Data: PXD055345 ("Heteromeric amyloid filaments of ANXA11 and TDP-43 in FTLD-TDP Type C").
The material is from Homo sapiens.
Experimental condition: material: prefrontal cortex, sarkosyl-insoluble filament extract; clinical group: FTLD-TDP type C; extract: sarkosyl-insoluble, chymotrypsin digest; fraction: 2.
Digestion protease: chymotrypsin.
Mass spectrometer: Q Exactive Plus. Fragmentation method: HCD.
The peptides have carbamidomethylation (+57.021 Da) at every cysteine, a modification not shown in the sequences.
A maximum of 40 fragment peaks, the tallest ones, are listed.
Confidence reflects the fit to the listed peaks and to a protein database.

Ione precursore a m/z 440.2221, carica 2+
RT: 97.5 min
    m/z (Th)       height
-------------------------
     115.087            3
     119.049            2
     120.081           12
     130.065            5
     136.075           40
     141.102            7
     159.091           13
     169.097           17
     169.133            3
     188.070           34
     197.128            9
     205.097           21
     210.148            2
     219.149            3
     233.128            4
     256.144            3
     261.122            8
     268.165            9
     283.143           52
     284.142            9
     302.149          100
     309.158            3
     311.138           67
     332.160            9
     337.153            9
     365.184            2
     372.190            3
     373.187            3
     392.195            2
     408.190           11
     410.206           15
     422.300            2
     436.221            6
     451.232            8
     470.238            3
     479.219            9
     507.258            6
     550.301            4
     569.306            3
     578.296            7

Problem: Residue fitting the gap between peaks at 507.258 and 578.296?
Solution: The residue matching the gap of 71.038 is alanine (A), residue mass 71.037.

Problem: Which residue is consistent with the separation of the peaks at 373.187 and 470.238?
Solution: That is a gap of 97.051, so it matches proline (P) (residue mass 97.053).

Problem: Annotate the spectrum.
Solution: {"205.097": "y1 +W", "302.149": "y2 +P", "373.187": "y3 +A", "470.238": "y4 +P", "569.306": "y5 +V", "311.138": "b2 +YF", "410.206": "b3 +V", "507.258": "b4 +P", "578.296": "b5 +A", "392.195": "b3-H2O", "283.143": "a2", "550.301": "a5", "141.102": "internal PA-CO", "169.097": "internal PA", "169.133": "internal VP-CO", "197.128": "internal VP", "268.165": "internal VPA", "120.081": "imm(F)", "136.075": "imm(Y)", "159.091": "imm(W)"}

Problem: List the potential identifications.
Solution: YFVPAPW
ID confidence: near certain